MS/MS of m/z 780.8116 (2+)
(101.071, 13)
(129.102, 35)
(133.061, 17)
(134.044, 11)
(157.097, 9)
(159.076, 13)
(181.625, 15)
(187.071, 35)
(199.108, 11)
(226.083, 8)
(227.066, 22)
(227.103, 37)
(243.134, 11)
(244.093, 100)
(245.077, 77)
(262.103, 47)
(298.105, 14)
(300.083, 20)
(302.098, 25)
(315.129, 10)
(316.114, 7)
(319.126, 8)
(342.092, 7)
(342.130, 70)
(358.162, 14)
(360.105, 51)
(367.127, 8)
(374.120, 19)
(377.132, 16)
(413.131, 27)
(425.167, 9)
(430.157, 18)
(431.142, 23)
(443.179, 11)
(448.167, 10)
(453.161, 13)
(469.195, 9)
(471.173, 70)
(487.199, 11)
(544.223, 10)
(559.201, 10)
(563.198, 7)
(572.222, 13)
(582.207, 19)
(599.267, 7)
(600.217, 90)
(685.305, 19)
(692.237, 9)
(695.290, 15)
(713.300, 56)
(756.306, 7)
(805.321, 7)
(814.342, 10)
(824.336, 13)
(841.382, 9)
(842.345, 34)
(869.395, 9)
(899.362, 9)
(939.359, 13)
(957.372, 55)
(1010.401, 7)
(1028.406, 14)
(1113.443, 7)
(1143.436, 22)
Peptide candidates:
* GVPEDEELEDADQD	firm, 99%
Mods: none
Precursor error: -1.6 ppm
Bond coverage: 8 of 13
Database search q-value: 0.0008
Precursor neutral mass: 1559.609 Da
Stretches of unproven order: G1-V2, P3-E7
Explained peaks:
mz,ion
101.071,immonium Q
129.102,a2
134.044,y1
157.097,b2
244.093,y2-H2O
245.077,y2-NH3
262.103,y2
298.105,int EDA-H2O
302.098,int DAD
315.129,int ADQ
316.114,int EDA
342.130,int PED
358.162,int LED
360.105,y3-NH3
374.120,int EDE
377.132,y3
430.157,y4-H2O
431.142,y4-NH3
448.167,y4
471.173,int PEDE
563.198,y5
600.217,int PEDEE
692.237,y6
713.300,int PEDEEL
756.306,b7
805.321,y7
869.395,b8
1113.443,b10

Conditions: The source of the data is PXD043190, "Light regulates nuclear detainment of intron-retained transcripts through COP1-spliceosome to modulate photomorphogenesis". Material from Arabidopsis thaliana was analysed. Conditions of this sample: genotype: DCS3 overexpression (HA tag); treatment: immunoprecipitation bait DCS3 (HA tag). The proteins underwent trypsin digestion. Instrument: Orbitrap Fusion, HCD.